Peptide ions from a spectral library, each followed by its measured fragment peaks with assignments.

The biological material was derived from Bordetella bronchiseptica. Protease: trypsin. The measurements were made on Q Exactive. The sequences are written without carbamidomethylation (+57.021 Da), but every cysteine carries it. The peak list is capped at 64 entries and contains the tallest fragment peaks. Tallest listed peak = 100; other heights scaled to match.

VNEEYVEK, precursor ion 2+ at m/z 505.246
101.072 10
102.055 25 [imm E]
104.053 17
110.072 17
127.087 10
129.103 100 [y1-18]
130.086 47 [y1-17]
136.076 38 [imm Y]
145.098 12
147.113 63 [y1]
150.055 9
157.134 59
167.082 10
169.097 31
173.129 9
175.120 21
185.129 21
186.124 11 [a2]
197.092 17 [b2-17]
201.123 10
203.086 16
214.053 16
214.118 27 [b2]
231.080 9
235.108 16
235.145 9
240.135 18
244.093 16
248.161 17
258.145 42 [y2-18]
259.093 13
263.141 10
276.156 45 [y2]
295.078 18
373.137 19 [internal NEE]
375.223 24 [y3]
404.147 9 [internal EEY-18]
416.250 22
418.999 9
422.157 11 [internal EEY]
519.173 9
531.301 11
538.286 19 [y4]
559.299 12
593.249 11
601.332 18
606.293 9
623.298 16
644.390 10
667.334 11 [y5]
672.381 12
676.321 12
705.369 14
714.410 10
736.384 15
759.355 11
760.358 14
769.367 12
773.424 11
796.374 21 [y6]
801.422 14
818.454 10
893.392 15 [y7-17]
910.416 30 [y7]
Reliability: almost certain

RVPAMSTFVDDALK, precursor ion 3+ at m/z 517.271
103.055 7
104.053 49 [imm M]
104.381 12
110.071 5
112.087 5 [imm R-17]
116.070 5
117.318 3
120.081 100 [b2-17^2]
129.102 23 [y1-18]
130.086 18 [y1-17]
133.086 20
136.076 12
139.153 3
147.113 23 [y1]
155.070 8
157.108 6
159.077 7 [internal DA-28]
161.092 5 [internal ST-28]
169.097 5 [internal PA]
171.076 5 [internal ST-18]
175.119 5
176.276 4
177.112 5
183.147 4
185.128 6 [internal AL]
187.071 8 [internal DA]
187.144 5
189.088 3 [internal ST]
211.155 8
219.148 12 [internal FV-28]
221.128 14
228.182 4 [a2]
231.061 7 [internal DD]
239.150 7 [b2-17]
247.143 3 [internal FV]
256.177 16 [b2]
260.195 13 [y2]
272.139 4 [y5-18^2]
302.098 17 [internal DDA]
302.148 7
315.674 3
330.129 11 [internal VDD]
331.232 10 [y3]
396.272 30 [a4]
401.164 7 [internal VDDA]
411.221 4
417.530 8
424.267 62 [b4]
446.261 9 [y4]
527.313 22 [a5]
555.307 28 [b5]
557.326 6
561.286 12 [y5]
586.320 4
624.327 14 [b6-18]
642.336 8 [b6]
660.356 26 [y6]
699.371 5
715.390 7 [a7]
725.376 10 [b7-18]
743.389 7 [b7]
807.422 14 [y7]
887.811 4
908.470 4 [y8]
Reliability: almost certain

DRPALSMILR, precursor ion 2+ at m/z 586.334
101.072 24
104.053 13 [imm M]
104.386 7
104.393 7
110.071 32
112.087 12 [imm R-17]
115.087 12
116.071 8
119.082 27
120.081 56
129.102 25
136.076 11
141.102 12 [internal PA-28]
145.097 22
157.096 9
157.108 9 [y1-18]
157.134 19 [internal AL-28]
158.092 20 [y1-17]
159.091 6
169.097 17 [internal PA]
173.092 15
175.119 100 [y1]
185.128 12 [internal AL]
191.117 9
195.075 16
199.108 5
201.086 8
212.103 10
213.087 9
219.113 10
230.113 21
242.150 7
255.109 88 [b2-17]
266.124 7
271.176 11 [y2-17]
272.135 40 [b2]
283.141 9
324.145 9
417.550 8
431.233 10
432.250 8
471.213 6
520.309 11 [y9-17^2]
528.290 26
528.820 49 [y9^2]
577.829 7
599.334 19
619.359 13 [y5]
622.327 6 [b6-18]
636.344 11
640.342 8 [b6]
714.350 14
732.443 11 [y6]
743.380 8
763.843 8
771.379 17 [b7]
803.478 9 [y7]
813.426 6
821.472 6
856.471 9 [a8]
884.470 13 [b8]
900.533 81 [y8]
969.548 9 [a9]
997.546 14 [b9]
Reliability: almost certain

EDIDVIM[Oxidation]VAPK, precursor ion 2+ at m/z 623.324
101.071 12
102.056 28 [a1]
104.385 17
110.072 33
115.087 15
120.081 100
127.086 10
129.066 11
129.102 44 [y1-18]
130.065 15
130.086 16 [y1-17]
136.075 32
141.102 10
143.082 11
143.118 10
147.113 30 [y1]
159.092 17
169.097 15
173.092 13
175.087 31
175.119 24
181.060 19
185.165 11
187.087 12
187.108 18
199.072 38
201.123 33
211.143 10
215.102 15
217.081 21 [a2]
226.155 15 [y2-18]
227.067 46 [b2-18]
229.119 35
244.165 87 [y2]
245.076 63 [b2]
247.110 10
261.126 14
306.160 16
312.156 31
315.202 52 [y3]
318.148 18 [internal M[Oxidation]VA]
328.188 12 [internal IDV]
334.155 23
340.150 16 [b3-18]
360.195 25 [internal VIM[Oxidation]]
409.173 18
411.224 9
414.271 11 [y4]
417.546 10
431.229 9 [internal IM[Oxidation]VA]
455.177 35 [b4-18]
473.187 13 [b4]
475.223 17 [internal DVIM[Oxidation]]
497.306 13 [y5-64]
561.310 23 [y5]
574.291 11
610.393 26 [y6-64]
674.391 40 [y6]
747.343 15
773.460 14 [y7]
824.492 29 [y8-64]
846.410 11
847.416 14
888.479 32 [y8]
Reliability: almost certain